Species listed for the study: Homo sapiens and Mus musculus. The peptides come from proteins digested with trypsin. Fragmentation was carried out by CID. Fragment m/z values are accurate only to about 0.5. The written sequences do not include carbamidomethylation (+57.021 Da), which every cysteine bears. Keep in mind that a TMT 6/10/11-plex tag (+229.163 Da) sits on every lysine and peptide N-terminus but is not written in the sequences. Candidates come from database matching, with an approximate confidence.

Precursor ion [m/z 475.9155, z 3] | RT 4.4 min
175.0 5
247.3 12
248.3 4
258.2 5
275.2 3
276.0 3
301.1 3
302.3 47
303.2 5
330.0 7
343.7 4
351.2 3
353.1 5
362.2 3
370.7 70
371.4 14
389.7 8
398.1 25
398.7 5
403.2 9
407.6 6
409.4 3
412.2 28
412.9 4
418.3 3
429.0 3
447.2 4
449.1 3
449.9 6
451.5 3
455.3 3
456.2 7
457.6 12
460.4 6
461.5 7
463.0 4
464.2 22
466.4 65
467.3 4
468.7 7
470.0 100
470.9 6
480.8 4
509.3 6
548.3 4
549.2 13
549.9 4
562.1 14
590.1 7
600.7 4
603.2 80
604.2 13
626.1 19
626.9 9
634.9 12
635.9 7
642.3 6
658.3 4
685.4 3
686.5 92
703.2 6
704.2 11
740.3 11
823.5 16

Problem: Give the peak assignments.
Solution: 470.0 [precursor-18^3+], 686.5 [b4], 603.2 [y4], 370.7 [y5^2+], 466.4 [y3], 302.3 [y4^2+], 412.2 [b5^2+], 464.2 [a2], 626.1 [b8^2+], 823.5 [b5], 562.1 [b7^2+], 604.2 [y4 M+1], 549.2 [y8^2+ or b3], 740.3 [y5], 403.2 [b5-18^2+], 175.0 [y1], 480.8 [b6^2+], 467.3 [y3 M+1]

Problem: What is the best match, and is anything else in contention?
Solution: VYGHHHYQR
Confidence in the match: near certain, 99%

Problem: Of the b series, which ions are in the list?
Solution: b4, b5, b6, b7 and b8.

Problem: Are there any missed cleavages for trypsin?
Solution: No missed cleavages.

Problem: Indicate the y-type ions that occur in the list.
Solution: y1, y3, y4 and y5.